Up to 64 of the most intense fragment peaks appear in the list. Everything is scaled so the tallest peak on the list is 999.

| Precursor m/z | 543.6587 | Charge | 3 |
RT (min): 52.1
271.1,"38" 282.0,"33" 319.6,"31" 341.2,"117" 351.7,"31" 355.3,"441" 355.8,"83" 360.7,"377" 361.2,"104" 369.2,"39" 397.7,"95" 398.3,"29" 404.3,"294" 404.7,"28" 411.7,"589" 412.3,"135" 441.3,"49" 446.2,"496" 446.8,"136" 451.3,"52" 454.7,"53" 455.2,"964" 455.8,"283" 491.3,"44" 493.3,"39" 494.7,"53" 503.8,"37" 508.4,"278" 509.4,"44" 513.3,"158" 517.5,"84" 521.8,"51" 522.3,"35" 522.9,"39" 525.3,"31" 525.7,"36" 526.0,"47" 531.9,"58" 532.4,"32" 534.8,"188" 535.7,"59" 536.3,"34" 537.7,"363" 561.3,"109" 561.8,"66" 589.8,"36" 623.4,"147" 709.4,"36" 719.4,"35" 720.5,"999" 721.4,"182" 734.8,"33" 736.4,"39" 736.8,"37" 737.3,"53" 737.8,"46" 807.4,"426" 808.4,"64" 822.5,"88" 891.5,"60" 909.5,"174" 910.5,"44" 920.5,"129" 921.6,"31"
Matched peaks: 451.3: y1 | 508.4: y2 | 623.4: y3 | 720.5: y4 | 360.7: y4^2 | 807.4: y5 | 920.5: y6 | 709.4: b4 | 355.3: b4^2 | 822.5: b5 | 411.7: b5^2 | 909.5: b6 | 455.2: b6^2 | 503.8: b7^2 | 561.3: b8^2 | 491.3: y2-NH3 | 446.2: b6-H2O^2 | 513.3: a2 | 404.3: b1 or y5^2 | 537.7: prec-H2O^3 | 509.4: y2+i | 721.4: y4+i | 808.4: y5+i | 910.5: b6+i | 921.6: y6+i
Top candidate: [TMTpro]-VHPALSPDGK[TMTpro]
Estimated confidence: 0.99
Mods: a TMTpro tag on the N-terminus and a TMTpro tag on K10; Chemical formula: C61[13C]14H123N15[15N]4O20; Monoisotopic mass: 1627.9543 Da; Intensity explained: 73%; Backbone bonds with an ion: 6 of 9; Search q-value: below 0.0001; Taxon: Streptomyces formicae; Residues the ladder does not order: V1-A4

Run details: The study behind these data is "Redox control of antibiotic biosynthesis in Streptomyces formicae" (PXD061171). The sample analysed here came from Streptomyces formicae. Digestion enzyme: trypsin. Instrument = Orbitrap Eclipse; fragmentation = CID. The fragment scans are low resolution (about ±0.5 m/z).